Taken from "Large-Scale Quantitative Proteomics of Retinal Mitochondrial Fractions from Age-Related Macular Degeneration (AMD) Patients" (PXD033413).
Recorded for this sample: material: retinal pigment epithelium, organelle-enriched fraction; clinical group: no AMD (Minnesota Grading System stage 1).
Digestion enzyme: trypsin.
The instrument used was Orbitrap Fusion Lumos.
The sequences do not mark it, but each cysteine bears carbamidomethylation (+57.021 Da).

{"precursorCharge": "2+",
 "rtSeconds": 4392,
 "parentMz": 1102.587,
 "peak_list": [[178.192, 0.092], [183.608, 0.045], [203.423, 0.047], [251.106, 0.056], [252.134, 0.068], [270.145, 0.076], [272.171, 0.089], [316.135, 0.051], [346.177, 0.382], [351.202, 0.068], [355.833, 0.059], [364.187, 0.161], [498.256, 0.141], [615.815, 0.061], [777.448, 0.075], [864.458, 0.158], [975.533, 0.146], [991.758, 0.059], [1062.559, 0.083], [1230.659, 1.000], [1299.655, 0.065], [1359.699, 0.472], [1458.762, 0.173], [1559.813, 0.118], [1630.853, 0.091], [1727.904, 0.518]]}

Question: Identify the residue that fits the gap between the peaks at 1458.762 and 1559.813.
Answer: The match is threonine (T): gap 101.051, residue mass 101.048.

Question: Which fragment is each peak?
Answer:
mz,ion
272.171,y2
975.533,y9
1062.559,y10
1230.659,y12
1359.699,y13
1458.762,y14
1559.813,y15
1630.853,y16
1727.904,y17
864.458,y17 2+
364.187,b3
346.177,b3-H2O
252.134,internal PAT-H2O
270.145,internal PAT
498.256,internal PATVE

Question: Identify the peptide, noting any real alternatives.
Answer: LSYLPATVEPASPTPAHSLPR - 99%

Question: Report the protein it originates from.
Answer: Sphingosine kinase 2 (SPHK2, Q9NRA0), residues 376 to 396.

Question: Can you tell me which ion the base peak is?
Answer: The ion observed at m/z 1230.659 is y12. It represents the last 12 residues (PASPTPAHSLPR), charge 1+.